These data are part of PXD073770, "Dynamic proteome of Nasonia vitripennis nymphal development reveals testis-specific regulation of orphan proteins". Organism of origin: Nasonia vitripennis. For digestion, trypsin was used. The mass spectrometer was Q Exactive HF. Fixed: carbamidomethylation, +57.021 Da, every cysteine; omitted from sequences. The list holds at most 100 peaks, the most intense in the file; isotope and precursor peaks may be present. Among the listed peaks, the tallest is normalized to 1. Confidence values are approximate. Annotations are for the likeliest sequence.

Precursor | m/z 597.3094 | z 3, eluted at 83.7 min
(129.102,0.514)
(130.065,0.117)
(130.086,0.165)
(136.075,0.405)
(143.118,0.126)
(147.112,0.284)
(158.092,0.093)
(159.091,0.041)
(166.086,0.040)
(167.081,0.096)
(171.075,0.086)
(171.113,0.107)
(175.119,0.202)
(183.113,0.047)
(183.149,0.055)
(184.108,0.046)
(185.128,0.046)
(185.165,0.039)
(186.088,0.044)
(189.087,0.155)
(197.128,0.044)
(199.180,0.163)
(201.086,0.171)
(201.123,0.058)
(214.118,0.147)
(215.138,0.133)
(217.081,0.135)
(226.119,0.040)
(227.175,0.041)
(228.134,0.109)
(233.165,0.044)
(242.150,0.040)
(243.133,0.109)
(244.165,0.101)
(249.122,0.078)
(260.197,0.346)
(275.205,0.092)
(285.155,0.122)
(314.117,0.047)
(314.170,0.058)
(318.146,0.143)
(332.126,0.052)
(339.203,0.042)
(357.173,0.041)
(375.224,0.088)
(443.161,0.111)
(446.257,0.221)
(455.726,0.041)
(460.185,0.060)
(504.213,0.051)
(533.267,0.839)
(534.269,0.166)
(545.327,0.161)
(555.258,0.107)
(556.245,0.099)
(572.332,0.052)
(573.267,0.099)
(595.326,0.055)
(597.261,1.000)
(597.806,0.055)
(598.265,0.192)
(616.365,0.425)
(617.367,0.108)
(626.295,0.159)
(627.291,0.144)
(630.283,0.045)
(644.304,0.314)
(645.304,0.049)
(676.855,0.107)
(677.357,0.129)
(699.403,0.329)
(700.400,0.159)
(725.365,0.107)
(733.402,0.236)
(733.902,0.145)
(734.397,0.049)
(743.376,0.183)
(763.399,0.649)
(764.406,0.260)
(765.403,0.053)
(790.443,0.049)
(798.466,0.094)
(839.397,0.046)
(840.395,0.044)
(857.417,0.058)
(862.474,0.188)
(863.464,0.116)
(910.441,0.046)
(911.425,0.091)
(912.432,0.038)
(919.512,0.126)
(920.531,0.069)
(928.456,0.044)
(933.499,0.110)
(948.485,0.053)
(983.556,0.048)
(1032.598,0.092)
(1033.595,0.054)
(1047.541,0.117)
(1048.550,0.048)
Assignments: 147.112 y1, 260.197 y2, 375.224 y3, 446.257 y4, 545.327 y5, 616.365 y6, 763.399 y7, 862.474 y8, 933.499 y9, 1047.541 y10, 460.185 b4, 573.267 b5, 644.304 b6, 743.376 b7, 857.417 b8, 928.456 b9, 129.102 y1-18, 130.086 y1-17, 699.403 y7-64, 798.466 y8-64, 314.117 b3-17, 443.161 b4-17, 555.258 b5-18, 556.245 b5-17, 626.295 b6-18, 725.365 b7-18, 839.397 b8-18, 910.441 b9-18, 911.425 b9-17, 242.150 internal AVA, 285.155 internal AVN, 314.170 internal AEI, 318.146 internal AVM(ox), 332.126 internal MAE, 357.173 internal AVAD, 617.367 y6 M+1, 645.304 b6 M+1, 700.400 y7-64 M+1, 764.406 y7 M+1, 765.403 y7 M+2, 840.395 b8-18 M+1, 912.432 b9-17 M+1, 1048.550 y10 M+1
First choice: QMAEIAVNAVM(ox)AVADLK (confidence 99%)
PTMs: oxidation on M11
Molecular formula: C76H132N20O25S2
Precursor mass error: -2.8 ppm
Intensity explained: 47%
Bonds covered: 13 of 16
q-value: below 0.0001